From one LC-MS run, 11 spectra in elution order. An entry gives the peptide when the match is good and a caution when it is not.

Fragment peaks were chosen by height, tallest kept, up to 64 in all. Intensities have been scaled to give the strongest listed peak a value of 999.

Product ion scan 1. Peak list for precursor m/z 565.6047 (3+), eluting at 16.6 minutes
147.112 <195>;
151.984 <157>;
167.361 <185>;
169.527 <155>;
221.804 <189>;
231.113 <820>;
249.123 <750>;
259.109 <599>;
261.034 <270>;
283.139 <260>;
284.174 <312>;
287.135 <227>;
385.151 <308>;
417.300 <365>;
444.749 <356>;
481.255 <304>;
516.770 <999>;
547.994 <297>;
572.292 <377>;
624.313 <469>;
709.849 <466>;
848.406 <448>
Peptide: EFGNSQALGGHQNAHK (confidence 90%)
Modified residues: none; Monoisotopic mass: 1693.7921 Da; Matched intensity: 60%; Stretches of unproven order: E1-F2, G3-N4, S5-Q6, G9-A14
Fragment ions: 147.11 = y1, 284.17 = y2, 848.41 = y8, 481.26 = y9^2, 516.77 = y10^2, 624.31 = y12^2, 709.85 = y14^2, 572.29 = y11-17^2, 259.11 = b2-18, 249.12 = a2, 287.14 = internal SQA

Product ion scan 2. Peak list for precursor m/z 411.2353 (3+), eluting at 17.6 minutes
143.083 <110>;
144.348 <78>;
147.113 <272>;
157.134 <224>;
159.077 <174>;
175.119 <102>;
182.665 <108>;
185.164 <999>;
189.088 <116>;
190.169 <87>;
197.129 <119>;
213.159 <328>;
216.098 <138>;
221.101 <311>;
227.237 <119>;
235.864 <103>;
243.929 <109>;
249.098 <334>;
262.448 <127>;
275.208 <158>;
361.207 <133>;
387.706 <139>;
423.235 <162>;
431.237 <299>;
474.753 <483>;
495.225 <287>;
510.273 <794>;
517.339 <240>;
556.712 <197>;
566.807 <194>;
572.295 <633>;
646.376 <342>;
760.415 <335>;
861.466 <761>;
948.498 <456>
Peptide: VLASTNEELKK (confidence 99%)
Modified residues: none; Monoisotopic mass: 1230.6820 Da; Matched intensity: 62%; Stretches of unproven order: V1-L2, E8-L9
Fragment ions: 147.11 = y1, 275.21 = y2, 517.34 = y4, 646.38 = y5, 760.42 = y6, 861.47 = y7, 431.24 = y7^2, 948.50 = y8, 474.75 = y8^2, 510.27 = y9^2, 213.16 = b2, 185.16 = a2, 159.08 = internal AS, 189.09 = internal ST, 216.10 = internal TN

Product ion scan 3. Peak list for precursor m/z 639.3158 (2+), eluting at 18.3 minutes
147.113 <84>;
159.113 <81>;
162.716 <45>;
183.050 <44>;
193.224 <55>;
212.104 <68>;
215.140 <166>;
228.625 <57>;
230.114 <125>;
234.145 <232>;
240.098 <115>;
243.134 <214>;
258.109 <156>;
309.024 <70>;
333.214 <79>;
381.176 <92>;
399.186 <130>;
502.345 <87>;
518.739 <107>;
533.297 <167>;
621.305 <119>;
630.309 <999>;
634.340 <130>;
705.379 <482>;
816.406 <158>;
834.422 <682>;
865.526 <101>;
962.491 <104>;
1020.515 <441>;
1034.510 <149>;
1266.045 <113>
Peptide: QESVEATAEVSK (confidence 99%)
Modified residues: none; Monoisotopic mass: 1276.6147 Da; Matched intensity: 68%; Stretches of unproven order: Q1-E2, S3-V4, A8-E9
Fragment ions: 147.11 = y1, 234.15 = y2, 333.21 = y3, 533.30 = y5, 634.34 = y6, 705.38 = y7, 834.42 = y8, 1020.52 = y10, 258.11 = b2, 816.41 = y8-18, 240.10 = b2-18, 230.11 = a2, 630.31 = prec-18^2

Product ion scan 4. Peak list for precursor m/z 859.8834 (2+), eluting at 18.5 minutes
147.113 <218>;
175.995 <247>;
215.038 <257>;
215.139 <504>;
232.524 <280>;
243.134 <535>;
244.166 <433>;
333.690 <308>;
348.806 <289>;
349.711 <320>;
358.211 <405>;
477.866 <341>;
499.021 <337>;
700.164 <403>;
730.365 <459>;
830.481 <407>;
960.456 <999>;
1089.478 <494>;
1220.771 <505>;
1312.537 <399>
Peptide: IEEEEETEEGSVNPK (confidence 90%)
Modified residues: none; Monoisotopic mass: 1717.7530 Da; Matched intensity: 44%; Stretches of unproven order: I1-E2, T7-E8, E9-V12
Fragment ions: 147.11 = y1, 244.17 = y2, 358.21 = y3, 730.37 = y7, 960.46 = y9, 243.13 = b2, 215.14 = a2

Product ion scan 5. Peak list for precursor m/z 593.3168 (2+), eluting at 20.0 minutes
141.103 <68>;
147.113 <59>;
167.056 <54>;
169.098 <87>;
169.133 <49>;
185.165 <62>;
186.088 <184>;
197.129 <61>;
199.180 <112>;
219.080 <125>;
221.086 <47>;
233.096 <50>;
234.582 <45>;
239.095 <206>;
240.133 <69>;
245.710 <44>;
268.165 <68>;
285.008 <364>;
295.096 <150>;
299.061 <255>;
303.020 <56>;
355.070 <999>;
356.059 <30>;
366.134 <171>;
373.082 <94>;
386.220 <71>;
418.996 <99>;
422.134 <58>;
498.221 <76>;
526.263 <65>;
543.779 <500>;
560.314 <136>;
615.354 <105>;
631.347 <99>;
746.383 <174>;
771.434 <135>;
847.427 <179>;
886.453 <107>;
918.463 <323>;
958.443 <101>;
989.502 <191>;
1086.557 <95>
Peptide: VPAATDASLQGR (confidence 99%)
Modified residues: none; Monoisotopic mass: 1184.6149 Da; Matched intensity: 32%; Stretches of unproven order: S8-R12
Fragment ions: 560.31 = y5, 631.35 = y6, 746.38 = y7, 847.43 = y8, 918.46 = y9, 989.50 = y10, 1086.56 = y11, 543.78 = y11^2, 197.13 = b2, 268.17 = b3, 169.13 = a2, 240.13 = internal PAA

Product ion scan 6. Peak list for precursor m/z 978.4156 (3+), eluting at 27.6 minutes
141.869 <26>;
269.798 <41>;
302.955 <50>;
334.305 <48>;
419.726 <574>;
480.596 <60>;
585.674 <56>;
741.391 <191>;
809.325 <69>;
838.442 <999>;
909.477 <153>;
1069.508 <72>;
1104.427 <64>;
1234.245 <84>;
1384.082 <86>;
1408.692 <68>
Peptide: MYQGGAGGEAGGPGASGMDEDEAPPASGGAGPK (confidence 60%)
Fragment ions: 741.39 = y9, 838.44 = y10, 419.73 = y10^2, 909.48 = y11

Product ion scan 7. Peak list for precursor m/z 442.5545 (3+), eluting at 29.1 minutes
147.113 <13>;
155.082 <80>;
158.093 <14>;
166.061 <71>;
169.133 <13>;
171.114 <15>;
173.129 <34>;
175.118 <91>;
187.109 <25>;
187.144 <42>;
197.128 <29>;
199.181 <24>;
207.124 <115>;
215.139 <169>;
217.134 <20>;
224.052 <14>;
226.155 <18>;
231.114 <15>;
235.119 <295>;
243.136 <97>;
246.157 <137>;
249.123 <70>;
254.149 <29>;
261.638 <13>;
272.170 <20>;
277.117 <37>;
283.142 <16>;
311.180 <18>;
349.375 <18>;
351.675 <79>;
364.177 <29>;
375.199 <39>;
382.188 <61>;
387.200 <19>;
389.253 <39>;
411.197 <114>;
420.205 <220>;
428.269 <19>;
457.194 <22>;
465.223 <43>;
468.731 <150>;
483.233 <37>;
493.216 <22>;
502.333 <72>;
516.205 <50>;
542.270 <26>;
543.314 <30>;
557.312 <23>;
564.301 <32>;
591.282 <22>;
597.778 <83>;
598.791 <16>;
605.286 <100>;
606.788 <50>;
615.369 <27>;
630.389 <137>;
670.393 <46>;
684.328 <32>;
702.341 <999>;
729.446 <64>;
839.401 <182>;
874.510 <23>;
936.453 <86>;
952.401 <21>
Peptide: IEFPHPTEEAR (confidence 99%)
Modified residues: none; Monoisotopic mass: 1324.6412 Da; Matched intensity: 72%; Stretches of unproven order: T7-E8
Fragment ions: 175.12 = y1, 246.16 = y2, 375.20 = y3, 605.29 = y5, 702.34 = y6, 351.68 = y6^2, 839.40 = y7, 420.21 = y7^2, 936.45 = y8, 468.73 = y8^2, 542.27 = y9^2, 606.79 = y10^2, 243.14 = b2, 158.09 = y1-17, 684.33 = y6-18, 411.20 = y7-18^2, 597.78 = y10-18^2, 215.14 = a2, 207.12 = internal PH-28, 235.12 = internal PH, 249.12 = internal EF-28, 277.12 = internal EF, 382.19 = internal FPH, 457.19 = internal PTEE

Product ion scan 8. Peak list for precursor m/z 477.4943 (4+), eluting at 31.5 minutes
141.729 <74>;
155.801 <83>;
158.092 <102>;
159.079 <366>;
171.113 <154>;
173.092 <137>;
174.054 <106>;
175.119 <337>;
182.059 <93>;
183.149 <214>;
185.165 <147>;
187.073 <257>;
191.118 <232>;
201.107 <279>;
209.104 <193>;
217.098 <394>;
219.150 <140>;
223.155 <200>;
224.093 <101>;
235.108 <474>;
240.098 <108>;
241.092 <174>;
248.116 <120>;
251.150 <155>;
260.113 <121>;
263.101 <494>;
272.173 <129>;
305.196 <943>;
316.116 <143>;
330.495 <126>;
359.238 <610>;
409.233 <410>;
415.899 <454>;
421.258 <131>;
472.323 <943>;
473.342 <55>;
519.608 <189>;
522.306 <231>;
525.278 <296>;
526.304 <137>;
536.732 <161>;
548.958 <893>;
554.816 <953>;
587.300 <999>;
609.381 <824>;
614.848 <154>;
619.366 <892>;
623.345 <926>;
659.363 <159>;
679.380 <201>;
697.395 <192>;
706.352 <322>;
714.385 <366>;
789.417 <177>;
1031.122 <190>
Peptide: FDAEQAHGANSGIHIALR (confidence 99%)
Modified residues: none; Monoisotopic mass: 1905.9446 Da; Matched intensity: 63%; Stretches of unproven order: E4-A6, A9-I13, A16-L17
Fragment ions: 175.12 = y1, 359.24 = y3, 472.32 = y4, 609.38 = y5, 305.20 = y5^2, 526.30 = y10^2, 554.82 = y11^2, 623.35 = y12^2, 415.90 = y12^3, 525.28 = y15^3, 548.96 = y16^3, 587.30 = y17^3, 263.10 = b2, 158.09 = y1-17, 714.39 = y14-17^2, 235.11 = a2, 171.11 = internal GI, 187.07 = internal DA, 209.10 = internal AH, 223.16 = internal IH-28, 251.15 = internal IH, 316.12 = internal DAE, 421.26 = internal GIHI

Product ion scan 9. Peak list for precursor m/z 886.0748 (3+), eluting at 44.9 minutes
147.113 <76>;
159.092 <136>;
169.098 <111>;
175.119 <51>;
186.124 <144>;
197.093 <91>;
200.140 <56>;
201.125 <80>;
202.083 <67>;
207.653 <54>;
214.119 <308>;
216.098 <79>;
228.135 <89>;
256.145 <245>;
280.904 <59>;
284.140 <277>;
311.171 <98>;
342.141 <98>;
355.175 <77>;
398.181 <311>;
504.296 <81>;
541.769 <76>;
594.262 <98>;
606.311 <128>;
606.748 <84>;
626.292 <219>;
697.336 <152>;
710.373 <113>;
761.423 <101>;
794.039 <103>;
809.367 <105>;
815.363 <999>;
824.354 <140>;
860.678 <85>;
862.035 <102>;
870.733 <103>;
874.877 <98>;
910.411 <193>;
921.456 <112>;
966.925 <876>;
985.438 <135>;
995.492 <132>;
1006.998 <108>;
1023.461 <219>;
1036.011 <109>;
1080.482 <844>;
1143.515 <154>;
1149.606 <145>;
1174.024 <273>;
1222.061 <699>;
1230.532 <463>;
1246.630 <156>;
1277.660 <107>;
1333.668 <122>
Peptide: VNPWNIDAVTNAMSSAMTM(ox)SDKEK (confidence 50%); VNPWNIDAVTNAMSSAM(ox)TMSDKEK (confidence 40%)
Fragment ions (best match): 147.11 = y1, 606.31 = y5, 985.44 = y8, 1143.52 = y10, 1230.53 = y11, 824.35 = y15^2, 966.93 = y18^2, 1023.46 = y19^2, 1080.48 = y20^2, 1222.06 = y22^2, 214.12 = b2, 311.17 = b3, 815.36 = y15-18^2, 197.09 = b2-17, 594.26 = b5-17, 186.12 = a2, 200.14 = internal NI-28, 201.13 = internal VT, 216.10 = internal TN, 228.14 = internal NI, 256.15 = internal PW-28, 284.14 = internal PW, 398.18 = internal NPW, 626.29 = internal PWNID, 697.34 = internal PWNIDA, 159.09 = imm(W)

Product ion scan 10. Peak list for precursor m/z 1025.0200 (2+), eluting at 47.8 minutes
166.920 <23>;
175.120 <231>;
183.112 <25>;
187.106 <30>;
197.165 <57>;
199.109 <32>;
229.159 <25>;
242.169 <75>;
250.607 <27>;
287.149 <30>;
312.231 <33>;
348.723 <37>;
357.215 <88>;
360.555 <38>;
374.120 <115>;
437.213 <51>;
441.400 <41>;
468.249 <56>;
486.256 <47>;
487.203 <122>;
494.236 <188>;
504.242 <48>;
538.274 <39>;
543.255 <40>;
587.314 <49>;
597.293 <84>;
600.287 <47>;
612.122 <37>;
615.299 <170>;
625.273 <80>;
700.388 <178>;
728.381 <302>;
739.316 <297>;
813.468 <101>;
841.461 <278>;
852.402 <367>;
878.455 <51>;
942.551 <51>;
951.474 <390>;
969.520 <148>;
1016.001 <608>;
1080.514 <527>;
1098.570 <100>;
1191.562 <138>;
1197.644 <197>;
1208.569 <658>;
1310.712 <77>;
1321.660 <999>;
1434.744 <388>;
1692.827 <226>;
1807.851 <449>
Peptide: KIDEEILQEVINMGFDR (confidence 99%)
Modified residues: none; Monoisotopic mass: 2048.0248 Da; Matched intensity: 90%; Stretches of unproven order: K1-I2, F15-D16
Fragment ions: 175.12 = y1, 437.21 = y3, 494.24 = y4, 625.27 = y5, 739.32 = y6, 852.40 = y7, 951.47 = y8, 1080.51 = y9, 1208.57 = y10, 1321.66 = y11, 1434.74 = y12, 1692.83 = y14, 1807.85 = y15, 357.22 = b3, 486.26 = b4, 615.30 = b5, 728.38 = b6, 841.46 = b7, 969.52 = b8, 1098.57 = b9, 1197.64 = b10, 1310.71 = b11, 1191.56 = y10-17, 468.25 = b4-18, 597.29 = b5-18, 700.39 = a6, 813.47 = a7, 1016.00 = prec-18^2, 374.12 = internal DEE, 487.20 = internal IDEE

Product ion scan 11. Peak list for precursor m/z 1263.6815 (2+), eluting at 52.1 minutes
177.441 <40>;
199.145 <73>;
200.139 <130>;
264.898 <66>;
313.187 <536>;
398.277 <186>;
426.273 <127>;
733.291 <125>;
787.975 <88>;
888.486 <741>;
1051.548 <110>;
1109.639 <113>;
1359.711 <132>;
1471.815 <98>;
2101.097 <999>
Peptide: VVNIPNSMTVLDELLPISIEMAK (confidence 60%)
Fragment ions: 888.49 = y8, 1471.82 = y13, 2101.10 = y19, 199.15 = b2, 313.19 = b3, 426.27 = b4, 200.14 = y2-18, 398.28 = a4

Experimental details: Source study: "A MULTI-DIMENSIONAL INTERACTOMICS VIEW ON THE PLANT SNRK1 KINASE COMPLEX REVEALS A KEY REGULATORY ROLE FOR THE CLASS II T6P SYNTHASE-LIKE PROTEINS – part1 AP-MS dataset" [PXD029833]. Sample origin: Arabidopsis thaliana. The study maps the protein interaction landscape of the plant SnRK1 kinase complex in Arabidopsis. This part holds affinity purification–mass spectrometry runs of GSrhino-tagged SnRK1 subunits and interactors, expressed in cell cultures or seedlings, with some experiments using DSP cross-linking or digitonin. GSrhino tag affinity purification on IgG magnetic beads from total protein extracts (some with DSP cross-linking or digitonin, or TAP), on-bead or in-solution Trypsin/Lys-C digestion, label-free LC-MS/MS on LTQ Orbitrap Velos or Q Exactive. For digestion, trypsin was used.